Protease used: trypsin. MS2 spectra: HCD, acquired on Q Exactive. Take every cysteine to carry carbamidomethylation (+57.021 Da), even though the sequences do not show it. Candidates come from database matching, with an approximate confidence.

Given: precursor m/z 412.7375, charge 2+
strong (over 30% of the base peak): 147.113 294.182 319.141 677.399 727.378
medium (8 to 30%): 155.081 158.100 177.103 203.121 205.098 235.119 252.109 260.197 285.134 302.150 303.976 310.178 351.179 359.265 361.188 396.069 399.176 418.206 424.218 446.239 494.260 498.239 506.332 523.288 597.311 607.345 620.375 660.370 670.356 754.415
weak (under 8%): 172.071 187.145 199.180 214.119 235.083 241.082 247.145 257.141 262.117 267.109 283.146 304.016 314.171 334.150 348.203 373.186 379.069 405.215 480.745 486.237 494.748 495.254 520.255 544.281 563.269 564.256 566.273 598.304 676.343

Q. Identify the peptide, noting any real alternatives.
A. FGNFVLK
Assignment confidence: near certain, 99%

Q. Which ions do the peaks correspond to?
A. [(147.11, "y1"), (177.10, "a2"), (205.10, "b2"), (260.20, "y2"), (319.14, "b3"), (359.27, "y3"), (361.19, "int(NFV)"), (418.21, "int(GNFV)"), (506.33, "y4"), (620.38, "y5"), (660.37, "y6-NH3"), (677.40, "y6")]

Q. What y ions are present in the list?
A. y1, y2, y3, y4, y5 and y6.

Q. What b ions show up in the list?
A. b2 and b3.

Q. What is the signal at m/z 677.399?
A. m/z 677.399 is assigned as y6, that is, the last 6 residues (GNFVLK), charge 1+.

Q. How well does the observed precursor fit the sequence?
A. Calc. m/z 412.7369, error +1.5 ppm.